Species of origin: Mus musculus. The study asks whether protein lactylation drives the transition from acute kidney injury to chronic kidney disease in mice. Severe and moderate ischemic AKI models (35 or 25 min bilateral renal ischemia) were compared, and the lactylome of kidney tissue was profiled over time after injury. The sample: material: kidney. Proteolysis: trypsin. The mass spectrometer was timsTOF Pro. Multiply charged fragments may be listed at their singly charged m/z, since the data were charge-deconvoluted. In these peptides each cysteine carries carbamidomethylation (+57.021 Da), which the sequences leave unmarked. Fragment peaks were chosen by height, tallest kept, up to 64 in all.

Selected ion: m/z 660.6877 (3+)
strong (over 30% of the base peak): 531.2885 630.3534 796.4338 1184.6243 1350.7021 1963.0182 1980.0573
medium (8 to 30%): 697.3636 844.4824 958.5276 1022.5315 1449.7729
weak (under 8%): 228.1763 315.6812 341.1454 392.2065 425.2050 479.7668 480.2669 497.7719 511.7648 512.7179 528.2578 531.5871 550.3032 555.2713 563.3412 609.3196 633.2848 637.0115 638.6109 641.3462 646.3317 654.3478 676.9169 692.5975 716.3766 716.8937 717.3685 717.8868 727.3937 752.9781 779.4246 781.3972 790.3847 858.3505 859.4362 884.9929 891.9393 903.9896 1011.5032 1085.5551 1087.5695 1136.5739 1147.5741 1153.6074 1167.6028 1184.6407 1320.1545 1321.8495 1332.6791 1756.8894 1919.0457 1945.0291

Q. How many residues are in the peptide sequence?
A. 16 residues long.

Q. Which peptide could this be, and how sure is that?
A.
  GIHELFVPENK(+86.04)VDQIR [0.90]

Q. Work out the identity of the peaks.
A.
| m/z | ion |
|---|---|
| 1184.6243 | y9 |
| 796.4338 | b7 |
| 1350.7021 | b11 |
| 1980.0573 | parent |
| 630.3534 | y5 |
| 531.2885 | y4 |
| 1449.7729 | b12 |
| 844.4824 | y6 |
| 697.3636 | b6 |
| 958.5276 | y7 |
| 1022.5315 | b9 |
| 1167.6028 | y9-NH3 |
| 1332.6791 | b11-H2O |
| 480.2669 | y7 2+ M+1 |
| 479.7668 | y7 2+ |
| 550.3032 | b5 |
| 654.3478 | internal-PENK(+86.04)V |
| 1136.5739 | b10 |
| 315.6812 | y5 2+ |
| 511.7648 | b9 2+ |
| 716.3766 | b12-H2O 2+ |
| 1087.5695 | y8 |
| 341.1454 | internal-PEN |

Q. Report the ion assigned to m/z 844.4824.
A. mz=844.4824; ion=y6; description=the last 6 residues (KVDQIR), charge 1+

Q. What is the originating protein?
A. Bifunctional 3'-phosphoadenosine 5'-phosphosulfate synthase 2 (Papss2, O88428), residues 224 to 239; number of other genes with the same peptide: 1.

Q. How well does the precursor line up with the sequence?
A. Taking 660.6898 as the calculated m/z, the error equals -3.2 ppm.